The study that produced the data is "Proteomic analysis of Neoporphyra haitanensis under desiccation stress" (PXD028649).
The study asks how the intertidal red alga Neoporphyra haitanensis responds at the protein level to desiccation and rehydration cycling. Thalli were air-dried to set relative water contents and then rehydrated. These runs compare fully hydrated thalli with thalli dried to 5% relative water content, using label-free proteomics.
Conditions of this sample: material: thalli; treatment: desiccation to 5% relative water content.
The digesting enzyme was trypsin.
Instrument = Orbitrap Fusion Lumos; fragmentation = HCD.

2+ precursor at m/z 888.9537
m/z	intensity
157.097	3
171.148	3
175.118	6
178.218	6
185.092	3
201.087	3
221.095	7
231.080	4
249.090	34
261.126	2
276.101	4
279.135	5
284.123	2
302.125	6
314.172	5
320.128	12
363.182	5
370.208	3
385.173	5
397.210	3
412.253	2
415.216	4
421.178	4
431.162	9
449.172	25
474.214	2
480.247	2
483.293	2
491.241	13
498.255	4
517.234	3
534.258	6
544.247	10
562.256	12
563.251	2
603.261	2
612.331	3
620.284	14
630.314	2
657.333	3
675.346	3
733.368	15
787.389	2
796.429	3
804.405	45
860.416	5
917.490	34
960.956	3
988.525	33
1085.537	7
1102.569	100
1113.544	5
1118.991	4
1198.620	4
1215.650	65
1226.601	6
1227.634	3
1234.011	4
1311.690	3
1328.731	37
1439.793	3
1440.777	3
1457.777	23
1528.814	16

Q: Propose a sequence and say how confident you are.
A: M(ox)TAELINAIAIEQGMR, probability 0.99

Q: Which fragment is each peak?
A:
175.12  y1
363.18  y3
491.24  y4
620.28  y5
733.37  y6
804.41  y7
917.49  y8
988.53  y9
1102.57  y10
1215.65  y11
1328.73  y12
1457.78  y13
1528.81  y14
249.09  b2
320.13  b3
449.17  b4
562.26  b5
675.35  b6
860.42  b8
474.21  y4-NH3
603.26  y5-NH3
787.39  y7-NH3
1085.54  y10-NH3
1198.62  y11-NH3
185.09  b2-CH4SO
231.08  b2-H2O
385.17  b4-CH4SO
431.16  b4-H2O
498.26  b5-CH4SO
544.25  b5-H2O
657.33  b6-H2O
221.10  a2
421.18  a4
534.26  a5
201.09  internal AE
314.17  internal AEL
370.21  internal NAIA
412.25  internal LINA
415.22  internal TAEL

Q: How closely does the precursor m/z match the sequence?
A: The expected m/z is 888.9528, making the error +1.0 ppm.